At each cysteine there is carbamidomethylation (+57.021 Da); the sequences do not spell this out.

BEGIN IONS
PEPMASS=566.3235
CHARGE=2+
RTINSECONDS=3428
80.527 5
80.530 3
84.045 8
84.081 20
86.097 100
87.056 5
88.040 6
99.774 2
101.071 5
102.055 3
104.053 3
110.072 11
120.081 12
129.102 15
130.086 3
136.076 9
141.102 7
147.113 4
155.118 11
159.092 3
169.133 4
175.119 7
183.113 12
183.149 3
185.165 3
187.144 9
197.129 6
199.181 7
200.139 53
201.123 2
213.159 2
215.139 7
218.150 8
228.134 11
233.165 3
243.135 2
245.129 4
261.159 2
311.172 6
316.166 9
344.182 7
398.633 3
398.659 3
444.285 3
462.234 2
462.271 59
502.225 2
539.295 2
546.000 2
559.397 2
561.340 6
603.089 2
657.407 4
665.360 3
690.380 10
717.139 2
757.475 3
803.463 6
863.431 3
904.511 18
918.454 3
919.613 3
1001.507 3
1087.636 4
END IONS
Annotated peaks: 86.097 = imm L/I, 462.271 = y4, 200.139 = a2, 84.081 = imm K-NH3, 904.511 = y8, 129.102 = y1-H2O, 120.081 = imm F, 228.134 = b2, 690.380 = y6, 187.144 = IT-CO internal, 316.166 = PFA internal, 84.045 = imm E-H2O, 218.150 = y2, 215.139 = IT internal, 344.182 = TIE internal, 803.463 = y7, 561.340 = y5, 311.172 = b3-H2O, 197.129 = VP internal, 87.056 = a1, 245.129 = PF internal, 169.133 = VP-CO internal, 147.113 = y1, 102.055 = imm E, 130.086 = y1-NH3, 201.123 = y2-NH3, 243.135 = IE internal
Peptide matches: {"NITIEVPFAK": "99%"}
Precursor error: -1.0 ppm | From protein: TIP41-like protein (G4VTL9) | Location: 85-94 | Neutral mass: 1130.632 Da | Order not shown by the fragments: N1-I2, P7-F8

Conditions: Organism(s): Schistosoma mansoni. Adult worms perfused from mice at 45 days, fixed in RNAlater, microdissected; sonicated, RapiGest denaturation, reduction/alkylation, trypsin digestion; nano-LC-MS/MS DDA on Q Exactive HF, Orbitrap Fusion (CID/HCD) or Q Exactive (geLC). The sample: material: esophageal fragment; time: adult, 45 days after mouse infection. Proteolytic enzyme: trypsin.